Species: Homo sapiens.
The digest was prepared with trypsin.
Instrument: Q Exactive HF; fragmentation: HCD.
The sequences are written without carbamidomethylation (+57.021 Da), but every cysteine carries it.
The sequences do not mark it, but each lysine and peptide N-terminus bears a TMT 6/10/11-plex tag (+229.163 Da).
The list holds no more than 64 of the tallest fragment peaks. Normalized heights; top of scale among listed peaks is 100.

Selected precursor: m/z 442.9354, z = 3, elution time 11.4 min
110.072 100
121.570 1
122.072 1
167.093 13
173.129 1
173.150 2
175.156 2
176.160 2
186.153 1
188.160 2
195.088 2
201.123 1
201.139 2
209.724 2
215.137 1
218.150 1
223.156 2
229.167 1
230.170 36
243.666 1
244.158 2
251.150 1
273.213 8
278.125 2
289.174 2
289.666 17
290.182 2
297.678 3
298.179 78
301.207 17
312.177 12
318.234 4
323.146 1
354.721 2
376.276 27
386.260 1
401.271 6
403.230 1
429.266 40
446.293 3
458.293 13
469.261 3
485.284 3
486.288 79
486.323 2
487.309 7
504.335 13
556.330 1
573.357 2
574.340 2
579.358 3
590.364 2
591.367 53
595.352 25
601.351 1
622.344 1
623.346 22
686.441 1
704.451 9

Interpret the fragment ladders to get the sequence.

Precursor m/z 442.9354 at 3+ works out to 1325.784 Da neutral mass.

y series, C-terminal residue first, counted from water plus a proton (19.018):
y1 376.276: +357.258 = K(+229.16)
y2 504.335: +128.059 = Q
y3 591.367: +87.032 = S
y4 704.451: +113.084 = L/I
The last y ion falls 622.34 short of MH+, which corresponds to a stretch that the mass alone does not identify

The b-ion series, read from the N-terminus, with a start of 1.007 (one proton):
b1 301.207: +300.200 = A with the terminal +229.16
b2 429.266: +128.059 = Q
b3 486.288: +57.022 = G
b4 623.346: +137.058 = H

The matched peptide reads AQGHISQK and has a calculated mass of 1325.782 Da. The steps do not tell L from I, so the letters chosen there are not shown by the ladders.

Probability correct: 99%
Matched peaks: 110.072 imm H, 167.093 GH-CO internal, 173.129 IS-CO internal, 195.088 GH internal, 201.123 IS internal, 223.156 HI-CO internal, 230.170 tag ion, 244.158 y2-NH3²⁺, 251.150 HI internal, 273.213 a1, 301.207 b1, 312.177 b4²⁺, 323.146 QGH internal, 376.276 y1, 401.271 a2, 403.230 b6-H2O²⁺, 429.266 b2, 458.293 a3, 469.261 b3-NH3, 486.288 b3, 486.323 y2-H2O, 487.309 y2-NH3, 504.335 y2, 573.357 y3-H2O, 574.340 y3-NH3, 591.367 y3, 595.352 a4, 623.346 b4, 686.441 y4-H2O, 704.451 y4